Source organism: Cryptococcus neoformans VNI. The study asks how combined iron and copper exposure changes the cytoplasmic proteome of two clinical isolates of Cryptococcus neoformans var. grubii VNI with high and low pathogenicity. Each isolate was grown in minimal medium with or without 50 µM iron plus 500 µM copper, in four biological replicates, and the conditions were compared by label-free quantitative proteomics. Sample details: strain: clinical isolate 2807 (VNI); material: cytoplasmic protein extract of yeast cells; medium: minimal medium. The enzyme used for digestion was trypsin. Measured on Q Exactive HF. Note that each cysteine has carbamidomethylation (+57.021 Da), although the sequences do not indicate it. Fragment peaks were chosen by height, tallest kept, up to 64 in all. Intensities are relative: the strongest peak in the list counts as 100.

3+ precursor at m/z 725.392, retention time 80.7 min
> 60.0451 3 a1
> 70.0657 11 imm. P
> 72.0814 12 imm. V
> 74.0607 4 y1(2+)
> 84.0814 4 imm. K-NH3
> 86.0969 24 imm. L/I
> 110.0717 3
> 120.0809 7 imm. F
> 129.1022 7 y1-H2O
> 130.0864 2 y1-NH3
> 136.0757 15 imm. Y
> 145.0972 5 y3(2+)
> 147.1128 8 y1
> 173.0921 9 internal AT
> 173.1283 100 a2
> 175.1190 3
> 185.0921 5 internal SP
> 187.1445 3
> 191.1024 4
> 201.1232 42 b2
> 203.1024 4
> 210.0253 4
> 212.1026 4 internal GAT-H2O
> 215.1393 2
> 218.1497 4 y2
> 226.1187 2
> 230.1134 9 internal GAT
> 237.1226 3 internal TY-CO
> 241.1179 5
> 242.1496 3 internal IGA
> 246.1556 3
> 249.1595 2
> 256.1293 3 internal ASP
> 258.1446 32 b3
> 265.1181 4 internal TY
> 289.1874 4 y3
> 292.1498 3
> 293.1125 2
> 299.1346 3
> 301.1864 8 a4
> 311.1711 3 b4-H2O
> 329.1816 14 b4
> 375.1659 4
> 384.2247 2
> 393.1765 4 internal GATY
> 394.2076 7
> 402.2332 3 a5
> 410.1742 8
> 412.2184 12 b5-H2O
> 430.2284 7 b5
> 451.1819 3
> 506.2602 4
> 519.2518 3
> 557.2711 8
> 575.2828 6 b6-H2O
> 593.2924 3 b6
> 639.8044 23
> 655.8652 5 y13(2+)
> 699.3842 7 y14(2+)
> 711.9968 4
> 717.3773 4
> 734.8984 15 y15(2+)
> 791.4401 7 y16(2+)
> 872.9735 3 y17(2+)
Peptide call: SIGATYIASPVFGRPPAAEAAK
Posterior probability: 99%
Molecular formula: C99H156N26O29; Calculated monoisotopic mass: 2173.1532 Da; Matched intensity: 79%; Backbone bonds with an ion: 11 of 21; Protein's organism: Cryptococcus neoformans; Observed mass: 2173.154 Da; Order not shown by the fragments: S1-I2, P10-E19